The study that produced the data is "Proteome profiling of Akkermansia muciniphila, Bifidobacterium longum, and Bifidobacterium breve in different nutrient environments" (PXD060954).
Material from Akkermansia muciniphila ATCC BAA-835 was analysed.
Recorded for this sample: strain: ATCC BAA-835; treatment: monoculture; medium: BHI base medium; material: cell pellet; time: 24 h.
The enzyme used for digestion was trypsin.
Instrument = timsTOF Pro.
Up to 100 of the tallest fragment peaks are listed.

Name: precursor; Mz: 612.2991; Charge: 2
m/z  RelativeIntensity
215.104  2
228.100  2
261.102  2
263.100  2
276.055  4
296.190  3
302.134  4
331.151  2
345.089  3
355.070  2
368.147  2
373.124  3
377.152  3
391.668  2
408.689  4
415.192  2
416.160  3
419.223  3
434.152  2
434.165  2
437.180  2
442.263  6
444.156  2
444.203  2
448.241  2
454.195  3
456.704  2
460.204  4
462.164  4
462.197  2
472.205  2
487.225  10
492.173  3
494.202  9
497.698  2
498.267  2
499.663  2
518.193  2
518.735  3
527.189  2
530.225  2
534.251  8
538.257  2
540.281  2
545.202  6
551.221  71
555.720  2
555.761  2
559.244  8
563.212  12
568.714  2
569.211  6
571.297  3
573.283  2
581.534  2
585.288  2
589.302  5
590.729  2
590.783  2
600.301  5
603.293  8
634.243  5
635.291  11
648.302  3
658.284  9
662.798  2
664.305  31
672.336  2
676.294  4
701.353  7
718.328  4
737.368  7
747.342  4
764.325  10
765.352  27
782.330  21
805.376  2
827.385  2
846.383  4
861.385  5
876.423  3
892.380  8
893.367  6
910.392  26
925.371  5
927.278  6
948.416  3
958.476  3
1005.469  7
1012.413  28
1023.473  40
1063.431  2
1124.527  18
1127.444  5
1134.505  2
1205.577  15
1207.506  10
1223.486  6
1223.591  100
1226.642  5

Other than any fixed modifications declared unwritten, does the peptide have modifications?
Yes (oxidation on M5).

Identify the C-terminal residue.
Lysine, written K.

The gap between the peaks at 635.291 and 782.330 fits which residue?
A residue mass of 147.035, that of methionine (M) with oxidation, matches the observed gap of 147.039.

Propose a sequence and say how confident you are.
VTIQM(+15.99)TDASNK
Confidence: 99%
Next best: none in contention

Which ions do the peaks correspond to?
1223.591 parent, 1023.473 y9, 910.392 y8, 782.330 y7, 1124.527 y10, 635.291 y6, 764.325 y7-H2O, 892.380 y8-H2O, 534.251 y5, 603.293 parent-H2O^2, 1005.469 y9-H2O, 442.263 b4, 893.367 y8-NH3, 589.302 b5, 419.223 y4, 571.297 b5-H2O, 492.173 QM(+15.99)TD internal, 876.423 b8, 805.376 b7, 391.668 y7^2, 672.336 b6-H2O

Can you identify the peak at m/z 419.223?
The peak at m/z 419.223 is y4: the last 4 residues (ASNK), charge 1+.